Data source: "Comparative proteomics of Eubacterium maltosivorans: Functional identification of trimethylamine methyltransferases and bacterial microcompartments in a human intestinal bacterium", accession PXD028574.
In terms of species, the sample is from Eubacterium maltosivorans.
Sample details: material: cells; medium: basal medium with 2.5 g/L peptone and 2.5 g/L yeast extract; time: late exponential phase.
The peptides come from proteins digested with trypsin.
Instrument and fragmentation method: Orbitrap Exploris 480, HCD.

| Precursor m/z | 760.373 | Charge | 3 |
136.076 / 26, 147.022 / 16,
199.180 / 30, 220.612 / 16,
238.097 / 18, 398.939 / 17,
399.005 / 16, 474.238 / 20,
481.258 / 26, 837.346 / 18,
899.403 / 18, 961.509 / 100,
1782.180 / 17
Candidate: LIENNNGVDWYPEFVGEKR (prob. 0.60)
Measured neutral mass: 2278.097 Da
Fragment ions: {"y8": 961.509, "a2": 199.180, "Y immonium": 136.076, "y8++": 481.258}